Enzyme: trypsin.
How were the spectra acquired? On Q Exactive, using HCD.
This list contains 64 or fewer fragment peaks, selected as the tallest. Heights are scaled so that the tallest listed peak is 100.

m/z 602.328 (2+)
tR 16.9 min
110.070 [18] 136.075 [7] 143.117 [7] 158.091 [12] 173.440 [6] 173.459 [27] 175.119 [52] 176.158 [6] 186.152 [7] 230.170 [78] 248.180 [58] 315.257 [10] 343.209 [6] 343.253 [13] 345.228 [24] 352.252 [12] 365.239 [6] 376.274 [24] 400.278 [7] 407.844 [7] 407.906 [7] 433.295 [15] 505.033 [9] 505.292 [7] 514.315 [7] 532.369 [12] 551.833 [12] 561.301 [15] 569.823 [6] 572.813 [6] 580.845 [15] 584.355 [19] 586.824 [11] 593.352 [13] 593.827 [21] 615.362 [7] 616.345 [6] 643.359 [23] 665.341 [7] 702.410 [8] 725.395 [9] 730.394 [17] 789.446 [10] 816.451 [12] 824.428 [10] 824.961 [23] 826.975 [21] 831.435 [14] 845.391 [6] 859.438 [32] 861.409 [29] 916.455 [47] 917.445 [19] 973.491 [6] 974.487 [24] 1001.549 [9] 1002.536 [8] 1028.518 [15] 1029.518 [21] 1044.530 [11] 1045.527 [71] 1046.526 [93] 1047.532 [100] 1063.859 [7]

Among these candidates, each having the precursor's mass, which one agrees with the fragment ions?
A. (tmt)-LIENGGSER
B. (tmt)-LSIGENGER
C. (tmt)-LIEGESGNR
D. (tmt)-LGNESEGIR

Answer: D ((tmt)-LGNESEGIR).

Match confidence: 99%
Marked peaks: 230.170 is tag ion, 175.119 is y1, 916.455 is b7, 859.438 is b6, 861.409 is y8, 345.228 is y3, 643.359 is b4, 593.827 is parent-NH3++, 730.394 is b5, 561.301 is y5, 343.253 is b1, 158.091 is y1-NH3, 315.257 is a1, 514.315 is b3, 400.278 is b2